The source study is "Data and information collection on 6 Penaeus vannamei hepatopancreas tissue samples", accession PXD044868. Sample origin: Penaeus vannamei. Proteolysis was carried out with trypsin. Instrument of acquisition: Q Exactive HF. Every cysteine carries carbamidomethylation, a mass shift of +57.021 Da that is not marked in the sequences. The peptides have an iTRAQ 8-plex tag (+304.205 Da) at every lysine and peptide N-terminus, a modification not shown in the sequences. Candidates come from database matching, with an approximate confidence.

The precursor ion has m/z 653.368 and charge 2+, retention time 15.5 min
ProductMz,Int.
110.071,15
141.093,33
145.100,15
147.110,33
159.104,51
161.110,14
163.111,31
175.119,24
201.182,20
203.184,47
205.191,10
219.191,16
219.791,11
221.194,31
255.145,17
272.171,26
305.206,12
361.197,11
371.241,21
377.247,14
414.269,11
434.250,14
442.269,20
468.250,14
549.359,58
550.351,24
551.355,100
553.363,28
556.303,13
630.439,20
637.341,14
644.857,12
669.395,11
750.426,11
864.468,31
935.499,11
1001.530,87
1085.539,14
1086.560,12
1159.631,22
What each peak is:
175.119 → y1+ +R
272.171 → y2+ +P
371.241 → y3+ +V
637.341 → y5+ +HE
750.426 → y6+ +L
864.468 → y7+ +N
442.269 → b1+ +H
669.395 → b3+ +NL
935.499 → b5+ +HE
468.250 → b5++
255.145 → y2-NH3+
414.269 → a1+
644.857 → parent-NH3++
110.071 → immonium H
What it could be:
1) HNLHEVPR (prob. 99%)
Modified residues: only the fixed ones
Calculated mass: 1304.7256 Da
Share of listed intensity explained: 24%
Bonds covered: 6 of 7
Protein: C-type lectin 1 (C7M84_021034, A0A3R7PW24)
Position in protein: 53-60
Protein's organism: Penaeus vannamei
Order not fixed by the main ion series: H4-E5